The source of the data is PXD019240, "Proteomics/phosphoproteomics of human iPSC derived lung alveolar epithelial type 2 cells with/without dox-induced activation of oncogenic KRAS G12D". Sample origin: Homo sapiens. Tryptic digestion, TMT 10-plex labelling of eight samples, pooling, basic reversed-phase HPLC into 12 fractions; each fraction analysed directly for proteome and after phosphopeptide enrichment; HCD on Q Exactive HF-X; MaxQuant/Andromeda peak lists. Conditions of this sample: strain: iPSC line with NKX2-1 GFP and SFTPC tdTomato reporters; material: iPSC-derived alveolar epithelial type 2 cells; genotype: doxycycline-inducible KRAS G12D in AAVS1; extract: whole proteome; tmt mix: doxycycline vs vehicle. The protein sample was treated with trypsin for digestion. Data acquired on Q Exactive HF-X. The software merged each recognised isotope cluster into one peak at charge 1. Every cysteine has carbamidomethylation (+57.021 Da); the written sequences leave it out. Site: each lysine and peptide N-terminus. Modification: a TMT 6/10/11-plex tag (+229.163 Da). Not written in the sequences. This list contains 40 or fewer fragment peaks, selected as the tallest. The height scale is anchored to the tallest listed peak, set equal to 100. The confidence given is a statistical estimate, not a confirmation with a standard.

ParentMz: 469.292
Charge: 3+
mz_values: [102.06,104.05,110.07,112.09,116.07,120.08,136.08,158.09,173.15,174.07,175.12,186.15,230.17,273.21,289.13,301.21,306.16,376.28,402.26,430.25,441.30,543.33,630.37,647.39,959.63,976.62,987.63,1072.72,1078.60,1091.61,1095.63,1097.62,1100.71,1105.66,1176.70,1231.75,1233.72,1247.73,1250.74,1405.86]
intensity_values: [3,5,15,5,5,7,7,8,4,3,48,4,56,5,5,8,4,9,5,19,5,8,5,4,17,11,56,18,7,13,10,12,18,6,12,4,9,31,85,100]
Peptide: AEISKIMR
Chance of being right: 0.99
Modifications: only the fixed ones; Formula: C56[13C]8H114N14[15N]2O16S; Calculated monoisotopic mass: 1404.8529 Da; Explained intensity: 63%; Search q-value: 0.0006; Taxon: Homo sapiens
Annotated peaks: 102.06 immonium E, 104.05 immonium M, 112.09 immonium R-NH3, 158.09 y1-NH3, 175.12 y1, 230.17 cleaved tag, 273.21 a1, 289.13 y2-NH3, 301.21 b1, 306.16 y2, 402.26 a2, 430.25 b2, 543.33 b3, 630.37 b4, 959.63 a5, 976.62 y6, 987.63 b5, 1072.72 a6, 1100.71 b6, 1105.66 y7, 1231.75 b7, 1405.86 parent